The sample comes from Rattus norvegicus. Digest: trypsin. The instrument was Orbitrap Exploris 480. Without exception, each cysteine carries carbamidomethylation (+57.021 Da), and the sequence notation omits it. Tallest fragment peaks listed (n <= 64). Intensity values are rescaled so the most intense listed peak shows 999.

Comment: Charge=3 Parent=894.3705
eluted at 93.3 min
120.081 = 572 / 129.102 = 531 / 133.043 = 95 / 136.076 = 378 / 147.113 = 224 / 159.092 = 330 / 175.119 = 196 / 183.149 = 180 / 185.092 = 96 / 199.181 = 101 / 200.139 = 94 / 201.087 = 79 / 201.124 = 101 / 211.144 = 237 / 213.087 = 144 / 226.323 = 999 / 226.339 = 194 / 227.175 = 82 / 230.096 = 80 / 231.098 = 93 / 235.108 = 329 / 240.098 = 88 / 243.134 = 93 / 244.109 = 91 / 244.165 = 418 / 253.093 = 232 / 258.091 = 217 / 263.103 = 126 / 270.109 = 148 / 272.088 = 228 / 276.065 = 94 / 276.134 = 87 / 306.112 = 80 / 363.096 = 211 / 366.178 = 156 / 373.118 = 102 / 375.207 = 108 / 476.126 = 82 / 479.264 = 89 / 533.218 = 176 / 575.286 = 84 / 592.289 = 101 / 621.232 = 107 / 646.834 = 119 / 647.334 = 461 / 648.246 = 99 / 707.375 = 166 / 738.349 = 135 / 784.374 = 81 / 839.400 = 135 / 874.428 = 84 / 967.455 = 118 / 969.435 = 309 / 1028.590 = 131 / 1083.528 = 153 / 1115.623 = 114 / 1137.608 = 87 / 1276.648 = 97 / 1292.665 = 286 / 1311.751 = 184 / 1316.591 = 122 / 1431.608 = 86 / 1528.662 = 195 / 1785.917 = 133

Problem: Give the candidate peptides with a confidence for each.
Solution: DFGWDPCFQPDGYEQTYAEMPK (secure, 99%)

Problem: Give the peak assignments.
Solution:
120.081,imm. F
129.102,y1-H2O
133.043,imm. C(cam)
136.076,imm. Y
147.113,y1
159.092,imm. W
235.108,a2
244.165,y2
263.103,b2
270.109,int(PDG)
373.118,int(DPC)
375.207,y3
533.218,int(PCFQ)
575.286,y5
621.232,b5
738.349,y6
839.400,y7
967.455,y8
1316.591,y11
1431.608,y12
1528.662,y13